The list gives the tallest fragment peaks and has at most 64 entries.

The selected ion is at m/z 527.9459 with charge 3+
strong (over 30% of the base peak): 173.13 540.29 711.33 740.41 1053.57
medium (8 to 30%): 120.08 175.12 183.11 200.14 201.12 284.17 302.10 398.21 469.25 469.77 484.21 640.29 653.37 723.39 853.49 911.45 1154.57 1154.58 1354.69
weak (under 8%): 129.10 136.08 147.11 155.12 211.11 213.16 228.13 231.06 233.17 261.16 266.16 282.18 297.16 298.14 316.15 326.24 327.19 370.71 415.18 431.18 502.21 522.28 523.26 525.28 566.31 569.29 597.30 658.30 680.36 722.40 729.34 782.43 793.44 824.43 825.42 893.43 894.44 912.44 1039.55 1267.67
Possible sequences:
1. QVSIDDALSLAANHK (almost certain)
Calculated monoisotopic mass: 1580.8158 Da
Share of listed intensity explained: 75%
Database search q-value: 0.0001
Stretches of unproven order: Q1-V2
Labelled peaks: {"y7": 740.41, "y5": 540.29, "SI-CO internal": 173.13, "b7-H2O": 711.33, "SI-H2O internal": 183.11, "y6": 653.37, "y8": 853.49, "y11": 1154.58, "a2": 200.14, "y4": 469.25, "b6-H2O": 640.29, "DDA internal": 302.10, "SI internal": 201.12, "y2": 284.17, "y13": 1354.69, "b9-H2O": 911.45, "y3": 398.21, "IDDA internal": 415.18, "y7++": 370.71, "b7": 729.34, "b6": 658.30, "DD internal": 231.06, "y12": 1267.67, "b2": 228.13, "y7-H2O": 722.40, "y6++": 327.19, "y1": 147.11, "SIDD internal": 431.18, "y1-H2O": 129.10, "b2-NH3": 211.11, "y10": 1039.55, "y2-H2O": 266.16, "SID internal": 316.15, "b9-NH3": 912.44, "b3-H2O": 297.16, "y5-NH3": 523.26, "b3-NH3": 298.14}

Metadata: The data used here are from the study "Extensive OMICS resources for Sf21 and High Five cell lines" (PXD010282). Organisms in this study: Spodoptera frugiperda and Trichoplusia ni. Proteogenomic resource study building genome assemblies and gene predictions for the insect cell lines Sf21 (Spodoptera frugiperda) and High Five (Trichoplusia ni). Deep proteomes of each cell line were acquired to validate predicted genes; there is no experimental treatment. Recorded for this sample: strain: High Five; material: cells; extract: tryptic peptides, high pH reversed-phase prefractionated; method: MaxQuant Andromeda peak list, HCD FTMS. Enzymatic digestion was performed using trypsin. Peaks come from MaxQuant's processed lists, in which most multiply charged fragments are given as 1+.